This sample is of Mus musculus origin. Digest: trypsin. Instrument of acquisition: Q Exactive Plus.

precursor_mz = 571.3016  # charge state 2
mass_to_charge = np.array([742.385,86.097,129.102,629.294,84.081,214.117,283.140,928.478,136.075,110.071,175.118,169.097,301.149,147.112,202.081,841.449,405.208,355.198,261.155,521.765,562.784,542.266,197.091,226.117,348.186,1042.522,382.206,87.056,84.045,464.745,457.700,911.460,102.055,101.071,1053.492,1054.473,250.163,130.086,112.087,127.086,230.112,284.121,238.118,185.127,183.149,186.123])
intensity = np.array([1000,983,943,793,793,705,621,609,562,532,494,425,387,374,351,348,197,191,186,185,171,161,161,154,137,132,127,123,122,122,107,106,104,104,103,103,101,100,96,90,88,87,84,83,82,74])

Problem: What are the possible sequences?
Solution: VNSVISHGSNK
Reliability: 0.99

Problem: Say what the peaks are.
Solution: y(1) (147.112), y(2) (261.155), y(3) (348.186), y(4) (405.208), y(5) (542.266), y(6) (629.294), y(7) (742.385), y(8) (841.449), y(9) (928.478), y(9)++ (464.745), y(10) (1042.522), y(10)++ (521.765), b(2) (214.117), b(3) (301.149), y(1)-H2O (129.102), y(1)-NH3 (130.086), y(9)-NH3 (911.460), b(2)-NH3 (197.091), b(3)-H2O (283.140), b(3)-NH3 (284.121), b(4)-H2O (382.206), a(2) (186.123), precursor-NH3++ (562.784), NS internal (202.081), imm(K-NH3) (84.081), imm(L/I) (86.097), imm(N) (87.056), imm(H) (110.071)

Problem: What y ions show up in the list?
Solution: y1, y2, y3, y4, y5, y6, y7, y8, y9 and y10.

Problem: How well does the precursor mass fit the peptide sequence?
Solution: That is an error of -0.1 ppm, since the calculated m/z is 571.3016.

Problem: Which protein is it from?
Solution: A disintegrin and metalloproteinase with thrombospondin motifs 5 (Adamts5, Q9R001), residues 859 to 869.

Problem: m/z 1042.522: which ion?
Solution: Peak m/z 1042.522 -> y(10): the last 10 residues (NSVISHGSNK), charge 1+.